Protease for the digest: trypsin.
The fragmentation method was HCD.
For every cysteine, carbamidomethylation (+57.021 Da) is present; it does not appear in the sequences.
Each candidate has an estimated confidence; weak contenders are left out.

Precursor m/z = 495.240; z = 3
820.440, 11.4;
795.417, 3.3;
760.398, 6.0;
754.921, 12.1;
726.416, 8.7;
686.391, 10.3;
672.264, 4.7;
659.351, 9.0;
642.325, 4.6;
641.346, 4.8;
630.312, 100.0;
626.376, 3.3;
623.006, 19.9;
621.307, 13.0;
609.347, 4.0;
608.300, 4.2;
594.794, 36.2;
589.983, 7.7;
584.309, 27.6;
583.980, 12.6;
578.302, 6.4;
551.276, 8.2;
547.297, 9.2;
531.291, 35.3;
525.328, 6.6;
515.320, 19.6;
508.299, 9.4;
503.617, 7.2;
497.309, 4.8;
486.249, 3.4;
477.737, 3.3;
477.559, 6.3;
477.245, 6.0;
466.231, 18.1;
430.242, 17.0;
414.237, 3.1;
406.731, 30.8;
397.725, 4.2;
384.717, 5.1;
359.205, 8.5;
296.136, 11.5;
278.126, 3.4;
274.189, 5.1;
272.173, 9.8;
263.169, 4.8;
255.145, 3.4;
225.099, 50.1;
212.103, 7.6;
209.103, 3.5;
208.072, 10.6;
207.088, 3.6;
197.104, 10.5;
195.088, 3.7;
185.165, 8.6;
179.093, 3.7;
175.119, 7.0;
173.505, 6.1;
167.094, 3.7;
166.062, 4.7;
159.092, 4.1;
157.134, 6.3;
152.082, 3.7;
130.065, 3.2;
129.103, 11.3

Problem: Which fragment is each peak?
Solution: imm W = 159.09; y1 = 175.12; a2 = 197.10; b2-H2O = 207.09; internal HA = 209.10; b2 = 225.10; y2-NH3 = 255.15; y4++ = 263.17; y2 = 272.17; b3-H2O = 278.13; b3 = 296.14; y6-H2O++ = 397.73; y6++ = 406.73; y12+++ = 466.23; y4-NH3 = 508.30; y4 = 525.33; y9++ = 551.28; y10++ = 594.79; y5-NH3 = 609.35; y11-H2O++ = 621.31; y5 = 626.38; y11++ = 630.31; b7 = 672.26

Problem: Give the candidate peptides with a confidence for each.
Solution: SHASSSDWTPRPR
Certainty: 99%
Runners-up: n/a